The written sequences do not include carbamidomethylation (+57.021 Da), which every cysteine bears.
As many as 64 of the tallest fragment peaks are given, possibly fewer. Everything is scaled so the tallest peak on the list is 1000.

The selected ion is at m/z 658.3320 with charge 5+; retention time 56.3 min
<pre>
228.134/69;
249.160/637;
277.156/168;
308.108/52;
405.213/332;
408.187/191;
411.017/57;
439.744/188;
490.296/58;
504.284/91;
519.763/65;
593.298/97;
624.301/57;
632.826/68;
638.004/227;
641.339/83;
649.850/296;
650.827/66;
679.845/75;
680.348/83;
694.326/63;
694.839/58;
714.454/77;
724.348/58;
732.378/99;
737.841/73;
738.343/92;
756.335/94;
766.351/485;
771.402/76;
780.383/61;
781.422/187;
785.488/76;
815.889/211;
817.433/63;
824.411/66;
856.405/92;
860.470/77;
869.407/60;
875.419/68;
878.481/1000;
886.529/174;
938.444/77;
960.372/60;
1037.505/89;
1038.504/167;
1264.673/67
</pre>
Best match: YIQVVYLHNNNISVVGSSDFCPPGHNTKK - fairly high
Mods: only the fixed ones
Calculated mass: 3286.6193 Da
Mass error: +1.3 ppm
Bond coverage: 13 of 28
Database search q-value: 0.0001
Protein match: Decorin (DCN, P07585)
Protein positions: 293-321
Organism: Homo sapiens
Peak assignments:
- int(QV), 228.13
- a2, 249.16
- b2, 277.16
- int(FC), 308.11
- b3, 405.21
- y8 2+, 439.74
- y4, 490.30
- b4, 504.28
- y9 2+, 519.76
- y10 2+, 593.30
- b11 2+, 679.85
- b11 2+ isotope, 680.35
- y12 2+, 694.33
- y13 2+, 737.84
- y13 2+ isotope, 738.34
- y14 2+, 766.35
- b13-NH3 2+, 771.40
- y7, 781.42
- y15 2+, 815.89
- y16-H2O 2+, 856.41
- y8-H2O, 860.47
- y8, 878.48
- y9, 1038.50

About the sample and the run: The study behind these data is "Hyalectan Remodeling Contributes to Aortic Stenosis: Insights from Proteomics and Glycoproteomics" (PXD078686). The specimen is from Homo sapiens. Conditions of this sample: material: aortic valve leaflet; extract: 4 M guanidine hydrochloride extract (core matrisome), deglycosylated. The protease here was trypsin. Peptides were fragmented with HCD and the spectra were recorded on Q Exactive HF.